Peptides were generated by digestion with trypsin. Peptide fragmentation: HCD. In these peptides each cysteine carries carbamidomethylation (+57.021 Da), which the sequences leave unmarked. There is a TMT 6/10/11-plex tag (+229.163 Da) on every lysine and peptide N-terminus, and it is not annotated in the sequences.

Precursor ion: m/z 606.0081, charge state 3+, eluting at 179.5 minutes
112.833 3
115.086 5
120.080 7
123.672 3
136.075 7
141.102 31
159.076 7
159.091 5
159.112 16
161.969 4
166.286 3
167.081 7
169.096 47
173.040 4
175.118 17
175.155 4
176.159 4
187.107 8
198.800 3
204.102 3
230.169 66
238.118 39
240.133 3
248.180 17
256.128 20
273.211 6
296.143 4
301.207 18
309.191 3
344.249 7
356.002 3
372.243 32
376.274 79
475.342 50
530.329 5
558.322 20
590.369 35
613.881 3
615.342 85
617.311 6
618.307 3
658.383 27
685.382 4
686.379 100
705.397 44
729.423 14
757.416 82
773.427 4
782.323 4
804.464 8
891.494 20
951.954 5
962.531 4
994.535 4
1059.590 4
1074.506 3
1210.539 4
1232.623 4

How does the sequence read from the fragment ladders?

The 3+ precursor at m/z 606.0081 corresponds to a neutral mass of 1815.002 Da.

Beginning at water plus a proton (19.018), read the y ions from the C-terminus:
y1 376.274: +357.256 = K(+229.16)
y2 475.342: +99.068 = V
y3 590.369: +115.027 = D
y4 705.397: +115.028 = D
y5 804.464: +99.067 = V
y6 891.494: +87.030 = S
y7 962.531: +71.037 = A
y8 1059.590: +97.059 = P
Subtracting the last y ion from MH+: 756.42 = an unassigned stretch

b fragments, read from the N-terminus, starting with one proton (1.007):
b1 301.207: +300.200 = A with the terminal +229.16
b2 372.243: +71.036 = A
b3 558.322: +186.079 = W
b4 615.342: +57.020 = G
b5 686.379: +71.037 = A
b6 757.416: +71.037 = A

Record: peptide AAWGAAPASVDDVK, matched; mass 1814.993 Da, calculated.

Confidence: 99%
Peaks accounted for: b5 at 686.38; b4 at 615.34; b6 at 757.42; y1 at 376.27; intact tag at 230.17; y2 at 475.34; internal AP at 169.10; y4 at 705.40; internal PAS-18 at 238.12; y3 at 590.37; b2 at 372.24; internal AP-28 at 141.10; a5 at 658.38; y6 at 891.49; b3 at 558.32; internal PAS at 256.13; b1 at 301.21; internal SV-28 at 159.11; a6 at 729.42; y5 at 804.46; internal SV at 187.11; a2 at 344.25; internal AS at 159.08; a1 at 273.21; immonium W at 159.09; a3 at 530.33; y7 at 962.53; b9-18 at 994.54; y8 at 1059.59; internal AAP at 240.13